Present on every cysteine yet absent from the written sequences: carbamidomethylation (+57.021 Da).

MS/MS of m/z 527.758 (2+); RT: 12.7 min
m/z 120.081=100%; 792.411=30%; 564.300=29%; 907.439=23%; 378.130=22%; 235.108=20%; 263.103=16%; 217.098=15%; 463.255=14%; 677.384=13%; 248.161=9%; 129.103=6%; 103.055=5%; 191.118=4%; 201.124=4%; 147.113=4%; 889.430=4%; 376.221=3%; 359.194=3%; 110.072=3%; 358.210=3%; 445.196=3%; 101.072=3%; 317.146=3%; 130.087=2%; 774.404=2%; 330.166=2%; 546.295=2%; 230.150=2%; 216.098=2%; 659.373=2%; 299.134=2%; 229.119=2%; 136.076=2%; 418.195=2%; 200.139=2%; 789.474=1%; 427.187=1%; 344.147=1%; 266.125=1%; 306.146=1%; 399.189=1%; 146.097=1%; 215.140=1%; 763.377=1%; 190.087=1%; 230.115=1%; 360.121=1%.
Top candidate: FDDLTSQTK (0.99)
Chemical formula: C45H71N11O18 | Explained intensity: 89% | Bond coverage: 8 of 8 | Protein match: Osmiophilic body protein G377 (PF3D7_1250100, Q8I4T3) | Protein's organism: Plasmodium falciparum | Precursor neutral mass: 1053.501 Da
Peak labels: imm. Q (101.072) | imm. F (120.081) | y1-H2O (129.103) | y1-NH3 (130.087) | y1 (147.113) | int DL-CO (201.124) | int LT (215.140) | int SQ (216.098) | int DL (229.119) | int QT (230.115) | y2-H2O (230.150) | a2 (235.108) | y2 (248.161) | b2 (263.103) | int TSQ-H2O (299.134) | int TSQ (317.146) | int DLT (330.166) | int DDL (344.147) | y3-H2O (358.210) | y3-NH3 (359.194) | b3-H2O (360.121) | y3 (376.221) | b3 (378.130) | int TSQT (418.195) | int DDLT (445.196) | y4 (463.255) | y5-H2O (546.295) | y5 (564.300) | y6-H2O (659.373) | y6 (677.384) | y7-H2O (774.404) | y7 (792.411) | y8-H2O (889.430) | y8 (907.439)

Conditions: Biological source: Plasmodium falciparum 3D7. Sample details: strain: 3D7; material: gametocytes; extract: acid-extracted histones, in-gel digest. Proteins were proteolysed with trypsin. The peptides were measured on Q Exactive Plus.